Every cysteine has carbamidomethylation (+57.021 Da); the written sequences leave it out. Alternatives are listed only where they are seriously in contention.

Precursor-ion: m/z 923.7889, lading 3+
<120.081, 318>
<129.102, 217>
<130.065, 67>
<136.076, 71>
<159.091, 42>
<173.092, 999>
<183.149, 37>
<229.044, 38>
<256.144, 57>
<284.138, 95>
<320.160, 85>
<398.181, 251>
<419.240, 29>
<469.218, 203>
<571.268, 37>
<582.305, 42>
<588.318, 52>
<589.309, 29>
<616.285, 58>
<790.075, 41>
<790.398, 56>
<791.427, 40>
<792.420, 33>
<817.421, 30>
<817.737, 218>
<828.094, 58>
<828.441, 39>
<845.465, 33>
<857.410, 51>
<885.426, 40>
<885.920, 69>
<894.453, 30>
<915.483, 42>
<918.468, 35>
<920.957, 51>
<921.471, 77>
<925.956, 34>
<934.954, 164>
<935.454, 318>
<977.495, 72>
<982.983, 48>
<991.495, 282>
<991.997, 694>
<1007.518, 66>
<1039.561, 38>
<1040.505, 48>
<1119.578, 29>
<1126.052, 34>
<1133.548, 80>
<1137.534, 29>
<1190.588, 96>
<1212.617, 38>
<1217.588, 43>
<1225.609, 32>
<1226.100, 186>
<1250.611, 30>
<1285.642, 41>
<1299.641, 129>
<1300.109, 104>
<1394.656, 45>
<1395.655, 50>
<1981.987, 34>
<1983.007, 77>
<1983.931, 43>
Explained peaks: [(173.092, "y2"), (320.160, "y3"), (845.465, "b9"), (885.426, "b17²⁺"), (934.954, "b18²⁺"), (1981.987, "b19"), (991.495, "b19²⁺"), (1225.609, "b23²⁺"), (828.441, "b9-NH3"), (925.956, "b18-H2O²⁺"), (982.983, "b19-NH3²⁺"), (398.181, "int(PWN)"), (469.218, "int(PWNA)"), (616.285, "int(PWNAF)"), (120.081, "F immonium"), (136.076, "Y immonium"), (159.091, "W immonium"), (885.920, "b17²⁺ 13C"), (935.454, "b18²⁺ 13C")]
Hits:
  KTSASIGSLCADARMYGVLPWNAFPG, about even

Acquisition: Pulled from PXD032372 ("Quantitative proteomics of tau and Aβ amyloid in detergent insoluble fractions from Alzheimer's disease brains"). Species sampled: Homo sapiens. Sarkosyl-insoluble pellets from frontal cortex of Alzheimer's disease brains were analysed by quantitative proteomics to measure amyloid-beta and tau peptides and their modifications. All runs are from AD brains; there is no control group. Conditions of this sample: material: frontal cortex; clinical group: Alzheimer's disease. Proteolytic enzyme: Lys-N. MS/MS on Orbitrap Eclipse, fragmentation by HCD.